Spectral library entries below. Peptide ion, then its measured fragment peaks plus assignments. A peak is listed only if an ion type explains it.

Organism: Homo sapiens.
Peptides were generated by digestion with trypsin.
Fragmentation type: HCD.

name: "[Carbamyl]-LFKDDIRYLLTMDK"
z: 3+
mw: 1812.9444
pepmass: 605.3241
peak_list:
- mz: 129.102
  ab: 75
  assignment: "a1"
- mz: 130.087
  ab: 22
  assignment: "y1-17"
- mz: 136.076
  ab: 38
  assignment: "immonium Y"
- mz: 147.113
  ab: 30
  assignment: "y1"
- mz: 157.098
  ab: 18
  assignment: "b1"
- mz: 201.124
  ab: 6
  assignment: "internal DI-28"
- mz: 229.119
  ab: 6
  assignment: "internal DI"
- mz: 262.140
  ab: 20
  assignment: "y2"
- mz: 276.170
  ab: 7
  assignment: "a2"
- mz: 359.156
  ab: 6
  assignment: "internal KDD"
- mz: 393.181
  ab: 7
  assignment: "y3"
- mz: 494.231
  ab: 15
  assignment: "y4"
- mz: 506.227
  ab: 14
  assignment: "internal FKDD"
- mz: 576.826
  ab: 100
  assignment: "y9^2"
- mz: 599.647
  ab: 13
  assignment: "precursor-17^3"
- mz: 662.314
  ab: 30
  assignment: "b5"
- mz: 746.902
  ab: 6
  assignment: "y12-18^2"
- mz: 755.902
  ab: 49
  assignment: "y12^2"
- mz: 829.431
  ab: 41
  assignment: "y13^2"
- mz: 1364.683
  ab: 5
  assignment: "y11-18"
Confidence in the match: high

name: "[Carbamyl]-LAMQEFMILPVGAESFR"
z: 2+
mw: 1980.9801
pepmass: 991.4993
peak_list:
- mz: 101.071
  ab: 10
  assignment: "immonium Q"
- mz: 120.081
  ab: 29
  assignment: "immonium F"
- mz: 129.102
  ab: 32
  assignment: "a1"
- mz: 169.134
  ab: 6
  assignment: "internal PV-28"
- mz: 175.119
  ab: 20
  assignment: "y1"
- mz: 183.150
  ab: 10
  assignment: "internal LP-28"
- mz: 197.129
  ab: 7
  assignment: "internal PV"
- mz: 211.145
  ab: 9
  assignment: "internal LP"
- mz: 228.135
  ab: 10
  assignment: "b2"
- mz: 258.109
  ab: 11
  assignment: "internal QE"
- mz: 359.174
  ab: 18
  assignment: "b3"
- mz: 409.218
  ab: 13
  assignment: "y3"
- mz: 666.322
  ab: 11
  assignment: "y6"
- mz: 845.426
  ab: 9
  assignment: "y8-17"
- mz: 862.440
  ab: 100
  assignment: "y8"
- mz: 975.523
  ab: 57
  assignment: "y9"
- mz: 1088.610
  ab: 33
  assignment: "y10"
- mz: 1219.656
  ab: 26
  assignment: "y11"
- mz: 1366.722
  ab: 23
  assignment: "y12"
- mz: 1495.758
  ab: 14
  assignment: "y13"
Confidence in the match: high

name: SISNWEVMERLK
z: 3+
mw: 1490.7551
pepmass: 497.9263
peak_list:
- mz: 104.053
  ab: 9
  assignment: "immonium M"
- mz: 129.102
  ab: 45
  assignment: "y1-18"
- mz: 130.087
  ab: 12
  assignment: "y1-17"
- mz: 147.113
  ab: 19
  assignment: "y1"
- mz: 159.092
  ab: 25
  assignment: "immonium W"
- mz: 173.129
  ab: 100
  assignment: "a2"
- mz: 201.123
  ab: 14
  assignment: "b2"
- mz: 202.082
  ab: 8
  assignment: "internal SN"
- mz: 316.129
  ab: 6
  assignment: "internal WE"
- mz: 416.299
  ab: 10
  assignment: "y3"
- mz: 545.339
  ab: 7
  assignment: "y4"
- mz: 545.790
  ab: 8
  assignment: "y8^2"
- mz: 546.291
  ab: 8
  assignment: "y8^2 13C"
- mz: 602.819
  ab: 3
  assignment: "y9^2"
- mz: 646.326
  ab: 30
  assignment: "y10^2"
- mz: 676.385
  ab: 27
  assignment: "y5"
- mz: 775.451
  ab: 25
  assignment: "y6"
- mz: 904.496
  ab: 17
  assignment: "y7"
- mz: 1090.575
  ab: 6
  assignment: "y8"
Confidence in the match: high

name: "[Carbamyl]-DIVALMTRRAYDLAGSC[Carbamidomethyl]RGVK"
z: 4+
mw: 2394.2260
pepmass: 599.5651
peak_list:
- mz: 272.124
  ab: 26
  assignment: "b2"
- mz: 371.193
  ab: 10
  assignment: "b3"
- mz: 382.197
  ab: 17
  assignment: "y7^2"
- mz: 417.716
  ab: 9
  assignment: "y8^2"
- mz: 474.259
  ab: 16
  assignment: "y9^2"
- mz: 560.057
  ab: 35
  assignment: "y20^4"
- mz: 560.308
  ab: 38
  assignment: "y20^4 13C"
- mz: 595.062
  ab: 10
  assignment: "precursor-18^4"
- mz: 595.312
  ab: 30
  assignment: "precursor-17^4"
- mz: 595.560
  ab: 27
  assignment: "precursor-17^4 13C"
- mz: 619.335
  ab: 10
  assignment: "y5"
- mz: 652.007
  ab: 7
  assignment: "y17^3"
- mz: 675.689
  ab: 44
  assignment: "y18^3"
- mz: 698.356
  ab: 10
  assignment: "b18^3"
- mz: 706.366
  ab: 15
  assignment: "y6"
- mz: 708.711
  ab: 80
  assignment: "y19^3"
- mz: 716.356
  ab: 8
  assignment: "b12-17^2"
- mz: 717.355
  ab: 18
  assignment: "b19^3"
- mz: 724.870
  ab: 100
  assignment: "b12^2"
- mz: 745.378
  ab: 11
  assignment: "y7-18"
- mz: 746.402
  ab: 35
  assignment: "y20^3"
- mz: 750.381
  ab: 37
  assignment: "b20^3"
- mz: 763.388
  ab: 54
  assignment: "y7"
- mz: 781.412
  ab: 50
  assignment: "b13^2"
- mz: 816.930
  ab: 15
  assignment: "b14^2"
- mz: 834.428
  ab: 15
  assignment: "y8"
- mz: 845.441
  ab: 15
  assignment: "b15^2"
- mz: 947.505
  ab: 19
  assignment: "y9"
Confidence in the match: high